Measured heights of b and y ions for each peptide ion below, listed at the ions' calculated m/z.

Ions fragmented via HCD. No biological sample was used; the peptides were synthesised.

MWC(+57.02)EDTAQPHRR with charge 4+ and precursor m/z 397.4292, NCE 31
• 433.241 | 999 y7^2
• 382.717 | 887 y6^2
• 283.169 | 646 y4^2
• 175.119 | 559 y1
• 318.127 | 382 b2
• 490.755 | 307 y8^2
• 478.158 | 295 b3
• 347.199 | 261 y5^2
• 565.332 | 153 y4
• 555.276 | 59 y9^2
• 234.643 | 55 y3^2
• 607.200 | 50 b4
• 635.291 | 42 y10^2
• 289.163 | 41 y7^3
• 722.227 | 35 b5
• 189.115 | 24 y4^3
• 468.279 | 23 y3
• 331.220 | 19 y2

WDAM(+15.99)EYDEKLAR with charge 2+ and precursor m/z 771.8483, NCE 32
• 894.468 | 999 y7
• 1023.511 | 940 y8
• 621.295 | 604 y10^2
• 616.378 | 599 y5
• 302.114 | 532 b2
• 731.405 | 514 y6
• 175.119 | 360 y1
• 373.151 | 350 b3
• 678.809 | 340 y11^2
• 487.335 | 310 y4
• 585.777 | 304 y9^2
• 246.156 | 287 y2
• 359.240 | 276 y3
• 1241.583 | 237 y10
• 1170.546 | 170 y9
• 1356.610 | 158 y11
• 520.186 | 88 b4
• 447.738 | 84 y7^2
• 512.259 | 75 y8^2
• 649.229 | 53 b5

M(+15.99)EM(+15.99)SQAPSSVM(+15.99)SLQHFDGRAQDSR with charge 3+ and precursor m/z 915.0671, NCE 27
• 1017.477 | 999 y18^2
• 1052.995 | 425 y19^2
• 262.151 | 297 y2
• 1160.540 | 226 y21^2
• 1117.024 | 131 y20^2
• 710.248 | 129 b6
• 277.085 | 127 b2
• 424.121 | 125 b3
• 1234.058 | 98 y22^2
• 789.396 | 84 y7
• 511.153 | 69 b4
• 639.211 | 55 b5
• 658.808 | 39 y11^2
• 1241.525 | 37 b22^2
• 395.202 | 36 y7^2
• 832.384 | 35 y14^2
• 968.950 | 34 y17^2
• 881.918 | 34 y15^2
• 526.249 | 29 y9^2
• 925.434 | 28 y16^2
• 1316.609 | 26 y11
• 594.779 | 25 y10^2

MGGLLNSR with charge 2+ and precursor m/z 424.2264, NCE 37
• 716.405 | 999 y7
• 489.278 | 407 y4
• 659.383 | 274 y6
• 246.091 | 254 b3
• 189.069 | 190 b2
• 376.194 | 186 y3
• 175.119 | 150 y1
• 602.362 | 78 y5
• 262.151 | 77 y2
• 472.259 | 60 b5

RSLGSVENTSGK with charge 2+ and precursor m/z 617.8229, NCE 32
• 204.134 | 999 y2
• 729.389 | 839 b7
• 291.166 | 792 y3
• 1031.512 | 527 b10
• 843.432 | 524 b8
• 600.346 | 485 b6
• 147.113 | 481 y1
• 1088.533 | 432 b11
• 392.214 | 350 y4
• 944.480 | 344 b9
• 506.257 | 311 y5
• 472.743 | 219 b9^2
• 501.278 | 166 b5
• 635.299 | 135 y6
• 878.421 | 85 y9
• 1078.537 | 84 y11
• 357.224 | 83 b3
• 422.220 | 57 b8^2
• 365.198 | 51 b7^2
• 244.140 | 48 b2
• 414.246 | 48 b4
• 734.368 | 47 y7
• 991.505 | 41 y10
• 821.400 | 26 y8
• 300.677 | 24 b6^2
• 516.259 | 15 b10^2

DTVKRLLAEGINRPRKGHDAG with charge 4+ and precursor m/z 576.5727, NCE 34
• 696.403 | 999 y19^3
• 663.380 | 872 y18^3
• 739.385 | 453 y14^2
• 217.082 | 338 b2
• 639.345 | 329 y12^2
• 703.866 | 220 y13^2
• 620.682 | 186 y17^3
• 740.380 | 142 y7
• 147.076 | 98 y2
• 795.927 | 88 y15^2
• 837.433 | 82 y8
• 300.677 | 72 b5^2
• 681.396 | 70 b18^3
• 730.086 | 70 y20^3
• 719.738 | 60 b19^3
• 493.259 | 50 y14^3
• 399.162 | 50 y4
• 852.469 | 50 y16^2
• 513.801 | 49 b9^2
• 554.292 | 49 y10^2
• 357.219 | 44 b6^2
• 426.566 | 42 y12^3
• 497.270 | 38 y9^2
• 489.619 | 37 b13^3
• 600.346 | 36 b5
• 413.761 | 34 b7^2
• 542.311 | 33 b10^2
• 469.580 | 26 y13^3
• 584.279 | 26 y6
• 713.430 | 25 b6
• 419.220 | 19 y8^2
• 262.103 | 15 y3
• 444.245 | 14 b4
• 449.279 | 12 b8^2

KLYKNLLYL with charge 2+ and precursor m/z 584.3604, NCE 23
• 873.556 | 999 b7
• 518.813 | 946 b8^2
• 295.165 | 920 y2
• 1039.619 | 302 y8
• 926.535 | 299 y7
• 405.250 | 154 b3
• 760.472 | 142 b6
• 1036.619 | 135 b8
• 437.281 | 122 b7^2
• 242.186 | 106 b2
• 132.102 | 98 y1
• 533.345 | 65 b4
• 763.471 | 42 y6
• 408.249 | 29 y3
• 635.376 | 19 y5

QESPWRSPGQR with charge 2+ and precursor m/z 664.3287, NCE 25
• 535.778 | 999 y9^2
• 175.119 | 200 y1
• 1153.538 | 167 b10
• 457.252 | 122 y4
• 544.284 | 97 y5
• 871.406 | 65 b7
• 258.108 | 62 b2
• 784.374 | 56 b6
• 577.273 | 44 b10^2
• 492.262 | 39 y8^2
• 345.140 | 26 b3

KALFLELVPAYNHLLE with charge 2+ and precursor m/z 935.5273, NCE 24
• 956.484 | 999 y8
• 805.459 | 981 b14^2
• 862.001 | 927 b15^2
• 914.571 | 896 b8
• 748.917 | 482 b13^2
• 815.503 | 279 b7
• 1055.552 | 186 y9
• 573.376 | 146 b5
• 702.419 | 134 b6
• 1168.636 | 107 y10
• 1297.679 | 96 y11
• 788.394 | 90 y6
• 460.292 | 80 b4
• 625.330 | 71 y5
• 1410.763 | 60 y12
• 511.287 | 53 y4
• 1245.724 | 53 b11
• 313.223 | 50 b3
• 200.139 | 26 b2
• 148.060 | 23 y1